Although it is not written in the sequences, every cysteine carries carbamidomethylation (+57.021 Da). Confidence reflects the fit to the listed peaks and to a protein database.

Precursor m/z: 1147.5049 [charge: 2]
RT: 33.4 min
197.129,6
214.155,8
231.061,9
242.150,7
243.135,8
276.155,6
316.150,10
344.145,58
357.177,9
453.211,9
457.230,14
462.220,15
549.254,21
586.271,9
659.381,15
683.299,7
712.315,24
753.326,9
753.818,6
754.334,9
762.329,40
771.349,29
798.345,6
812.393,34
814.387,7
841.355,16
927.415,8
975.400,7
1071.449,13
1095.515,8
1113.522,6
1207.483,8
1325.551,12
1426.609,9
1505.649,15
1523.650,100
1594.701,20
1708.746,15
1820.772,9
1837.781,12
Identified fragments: b2 231.06 | int IE 243.14 | y2 276.16 | a3 316.15 | b3 344.15 | int IEN 357.18 | int PTTH[+15.9949] 453.21 | b4 457.23 | y4 462.22 | y5 549.25 | b5 586.27 | int PTTH[+15.9949]TE 683.30 | y6 712.32 | y13-H2O++ 753.33 | y13-NH3++ 753.82 | y13++ 762.33 | b7 771.35 | y7 841.36 | y9 1071.45 | y10-NH3 1207.48 | y11 1325.55 | y12 1426.61 | y13-H2O 1505.65 | y13 1523.65 | y14 1594.70 | y15 1708.75 | y16 1837.78
Candidate sequences:
1. DDIIENAPTTH[+15.9949]TEEYSGEEK (75%)
Neutral mass: 2292.995 Da

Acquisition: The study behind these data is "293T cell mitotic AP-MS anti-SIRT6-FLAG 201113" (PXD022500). The sample originates from Homo sapiens. The study asks how SIRT6 and the anaphase-promoting complex (APC/C) regulate each other during mitosis. HEK293T cells stably expressing FLAG-tagged SIRT6 or an empty vector were arrested in mitosis with paclitaxel, and anti-FLAG immunoprecipitates were analysed by affinity purification mass spectrometry to find SIRT6 interaction partners. Sample conditions: strain: HEK293T; material: cells; treatment: paclitaxel (mitotic arrest); time: mitosis; medium: DMEM with 10% fetal bovine serum; extract: anti-FLAG immunoprecipitation, in-gel digest. For digestion, trypsin was used. The peptide ions were fragmented by HCD; the mass spectrometer was Q Exactive HF.